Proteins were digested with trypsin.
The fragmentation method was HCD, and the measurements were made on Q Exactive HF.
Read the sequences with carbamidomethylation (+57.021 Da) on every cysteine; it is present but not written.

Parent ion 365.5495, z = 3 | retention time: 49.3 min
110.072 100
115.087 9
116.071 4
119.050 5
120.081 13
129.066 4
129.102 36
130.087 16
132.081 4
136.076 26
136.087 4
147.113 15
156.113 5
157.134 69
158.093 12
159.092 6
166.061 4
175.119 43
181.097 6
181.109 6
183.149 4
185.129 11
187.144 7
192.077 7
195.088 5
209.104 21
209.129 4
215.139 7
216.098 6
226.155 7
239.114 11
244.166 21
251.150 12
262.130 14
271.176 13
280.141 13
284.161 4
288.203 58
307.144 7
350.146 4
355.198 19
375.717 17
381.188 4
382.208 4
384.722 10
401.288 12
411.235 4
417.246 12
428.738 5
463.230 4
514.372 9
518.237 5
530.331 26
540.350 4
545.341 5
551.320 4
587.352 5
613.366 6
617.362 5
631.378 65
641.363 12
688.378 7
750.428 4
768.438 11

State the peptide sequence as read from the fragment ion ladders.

For precursor m/z 365.5495 and charge 3+: neutral mass 1093.627 Da.

y series, C-terminal end first, starting from the mass of water plus a proton (19.018):
y1 175.119: +156.101 = R
y2 288.203: +113.084 = L/I
y3 417.246: +129.043 = E
y4 530.331: +113.085 = L/I
y5 631.378: +101.047 = T
y6 768.438: +137.060 = H
Remainder from the last y ion to MH+: 326.20 = an open gap

From these steps alone: <gap 326.20>HTLELR. Each L may be isoleucine.

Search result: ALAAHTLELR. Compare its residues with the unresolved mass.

- ALAA: calculated 326.195, observed 326.20
The peptide's calculated mass is 1093.624 Da.

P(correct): 99%
Assignments: 110.072 [imm H], 157.134 [a2], 631.378 [y5], 288.203 [y2], 175.119 [y1], 530.331 [y4], 209.104 [int. AH], 375.717 [y6-H2O²⁺], 280.141 [int. AAH], 271.176 [y2-NH3], 417.246 [y3], 158.093 [y1-NH3], 768.438 [y6], 185.129 [b2], 239.114 [int. HT], 384.722 [y6²⁺], 187.144 [int. TL-CO], 215.139 [int. TL], 613.366 [y5-H2O], 181.109 [int. AH-CO], 411.235 [y7-H2O²⁺], 750.428 [y6-H2O], 381.188 [int. AAHT], 209.129 [y3²⁺]